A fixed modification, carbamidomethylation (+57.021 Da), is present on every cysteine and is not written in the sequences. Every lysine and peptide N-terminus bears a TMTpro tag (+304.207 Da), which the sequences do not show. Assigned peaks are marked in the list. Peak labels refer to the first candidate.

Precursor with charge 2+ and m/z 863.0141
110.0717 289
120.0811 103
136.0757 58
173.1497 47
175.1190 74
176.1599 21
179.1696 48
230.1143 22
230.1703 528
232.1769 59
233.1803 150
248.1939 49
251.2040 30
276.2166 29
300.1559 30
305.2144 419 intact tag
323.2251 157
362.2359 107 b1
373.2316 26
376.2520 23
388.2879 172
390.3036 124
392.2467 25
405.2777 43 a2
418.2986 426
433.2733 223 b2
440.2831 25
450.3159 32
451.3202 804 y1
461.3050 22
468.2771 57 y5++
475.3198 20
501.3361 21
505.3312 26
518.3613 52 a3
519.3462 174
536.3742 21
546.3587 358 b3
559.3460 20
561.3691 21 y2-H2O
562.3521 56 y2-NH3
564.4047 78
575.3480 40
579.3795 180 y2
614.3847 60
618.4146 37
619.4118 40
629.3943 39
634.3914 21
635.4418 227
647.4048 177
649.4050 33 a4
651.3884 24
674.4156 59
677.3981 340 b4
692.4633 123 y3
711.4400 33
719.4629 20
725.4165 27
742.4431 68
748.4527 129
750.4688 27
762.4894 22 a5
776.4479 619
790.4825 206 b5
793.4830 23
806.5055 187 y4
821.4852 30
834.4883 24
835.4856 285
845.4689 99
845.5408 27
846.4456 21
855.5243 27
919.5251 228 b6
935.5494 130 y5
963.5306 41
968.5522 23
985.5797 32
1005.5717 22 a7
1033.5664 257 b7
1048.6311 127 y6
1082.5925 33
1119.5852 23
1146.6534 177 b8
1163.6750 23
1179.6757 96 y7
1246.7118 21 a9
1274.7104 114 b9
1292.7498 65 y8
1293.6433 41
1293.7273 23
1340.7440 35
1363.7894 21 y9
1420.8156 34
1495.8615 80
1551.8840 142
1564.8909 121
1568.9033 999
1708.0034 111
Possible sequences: {"GALMLENLQK": 0.99}
Calculated mass: 1724.0152 Da; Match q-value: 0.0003; Precursor neutral mass: 1724.014 Da; Order not fixed by the main ion series: none

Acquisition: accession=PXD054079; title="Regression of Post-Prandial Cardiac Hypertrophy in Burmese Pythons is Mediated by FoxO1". The origin of the sample is Python bivittatus. The sample: material: heart ventricle tissue; mixed: pooled feeding timepoints (TMT multiplex). Proteins were subjected to digestion with trypsin. What were the spectra measured on? Q Exactive HF-X. These are deconvoluted peaks, so an ion of higher charge, the precursor included, can appear at its 1+ m/z.